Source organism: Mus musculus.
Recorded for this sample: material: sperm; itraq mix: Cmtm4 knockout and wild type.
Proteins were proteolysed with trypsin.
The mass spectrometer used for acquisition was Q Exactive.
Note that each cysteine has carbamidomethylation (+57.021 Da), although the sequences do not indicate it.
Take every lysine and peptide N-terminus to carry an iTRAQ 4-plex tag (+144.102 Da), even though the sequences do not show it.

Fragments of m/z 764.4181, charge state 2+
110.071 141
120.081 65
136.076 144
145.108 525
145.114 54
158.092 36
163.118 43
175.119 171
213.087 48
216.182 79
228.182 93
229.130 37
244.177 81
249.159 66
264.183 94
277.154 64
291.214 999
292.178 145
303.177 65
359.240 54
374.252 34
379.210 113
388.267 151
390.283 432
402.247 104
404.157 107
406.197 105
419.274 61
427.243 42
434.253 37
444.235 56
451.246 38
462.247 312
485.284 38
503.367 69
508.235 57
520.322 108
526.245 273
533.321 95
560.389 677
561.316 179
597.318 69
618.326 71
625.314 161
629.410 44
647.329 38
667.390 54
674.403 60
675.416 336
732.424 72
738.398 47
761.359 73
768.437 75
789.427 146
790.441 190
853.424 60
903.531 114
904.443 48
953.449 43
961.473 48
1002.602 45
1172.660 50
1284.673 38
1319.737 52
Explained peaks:
| m/z | ion |
|---|---|
| 291.214 | y1 |
| 560.389 | y4 |
| 145.108 | tag ion |
| 390.283 | y2 |
| 675.416 | y5 |
| 462.247 | b3-CH4SO |
| 526.245 | b3 |
| 790.441 | y6 |
| 561.316 | b4-CH4SO |
| 625.314 | b4 |
| 789.427 | b6-CH4SO |
| 292.178 | b1 |
| 903.531 | y7 |
| 379.210 | b2 |
| 264.183 | a1 |
| 732.424 | precursor-CH4SO++ |
| 503.367 | y3 |
| 597.318 | a4 |
| 120.081 | Imm-F |
| 853.424 | b6 |
| 674.403 | b5-CH4SO |
| 508.235 | b3-H2O |
| 1172.660 | y10-CH4SO |
| 961.473 | b8-CH4SO |
| 738.398 | b5 |
| 1002.602 | y8 |
Assignment: FSM(ox)VIDN(deam)GIVK
Reliability: 99%
Lower-ranked matches: nothing close
Formula: C63[13C]6H114N14[15N]2O20S
Error: -2.7 ppm
Explained intensity: 67%
Protein's organism: Mus musculus